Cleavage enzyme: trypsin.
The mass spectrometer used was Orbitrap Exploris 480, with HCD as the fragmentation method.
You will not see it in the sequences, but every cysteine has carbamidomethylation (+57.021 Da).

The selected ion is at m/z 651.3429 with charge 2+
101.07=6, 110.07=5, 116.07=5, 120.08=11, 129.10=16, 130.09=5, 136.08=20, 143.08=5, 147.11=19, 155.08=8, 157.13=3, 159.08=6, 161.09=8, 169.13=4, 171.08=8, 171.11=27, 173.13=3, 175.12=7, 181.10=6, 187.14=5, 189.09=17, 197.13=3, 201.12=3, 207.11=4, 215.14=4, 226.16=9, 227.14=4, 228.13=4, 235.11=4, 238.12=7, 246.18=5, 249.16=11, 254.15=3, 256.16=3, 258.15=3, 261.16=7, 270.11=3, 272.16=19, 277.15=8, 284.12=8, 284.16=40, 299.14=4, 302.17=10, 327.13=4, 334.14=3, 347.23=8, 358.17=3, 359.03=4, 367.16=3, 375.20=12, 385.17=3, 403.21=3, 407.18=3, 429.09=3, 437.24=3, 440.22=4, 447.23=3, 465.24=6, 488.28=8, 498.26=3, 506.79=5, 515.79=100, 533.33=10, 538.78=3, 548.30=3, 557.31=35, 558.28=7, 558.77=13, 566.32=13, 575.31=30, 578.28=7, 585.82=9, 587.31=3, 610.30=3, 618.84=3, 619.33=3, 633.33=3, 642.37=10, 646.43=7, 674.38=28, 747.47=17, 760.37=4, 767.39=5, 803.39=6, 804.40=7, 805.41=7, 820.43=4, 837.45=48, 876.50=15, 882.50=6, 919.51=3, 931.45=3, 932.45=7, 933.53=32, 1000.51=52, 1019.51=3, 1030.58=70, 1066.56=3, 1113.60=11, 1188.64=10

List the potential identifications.
STIYYVSLNNK, probability 99%

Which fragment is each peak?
[(129.10, "y(1)-H2O"), (130.09, "y(1)-NH3"), (136.08, "immonium Y"), (147.11, "y(1)"), (161.09, "a(2)"), (171.08, "b(2)-H2O"), (189.09, "b(2)"), (261.16, "y(2)"), (284.16, "b(3)-H2O"), (302.17, "b(3)"), (358.17, "y(3)-NH3"), (375.20, "y(3)"), (437.24, "a(4)"), (440.22, "internal IYY"), (447.23, "b(4)-H2O"), (465.24, "b(4)"), (488.28, "y(4)"), (575.31, "y(5)"), (674.38, "y(6)"), (820.43, "y(7)-NH3"), (837.45, "y(7)"), (1000.51, "y(8)"), (1113.60, "y(9)")]
Apparently also in the isolation window: IGTPGETLSVTVK, charge 2, m/z 651.37; its peaks: b(2) 171.11, y(2) 246.18, b(3) 272.16, y(3) 347.23, y(5) 533.33, y(7) 747.47, y(8) 876.50, y(9) 933.53, y(10) 1030.58, y(12) 1188.64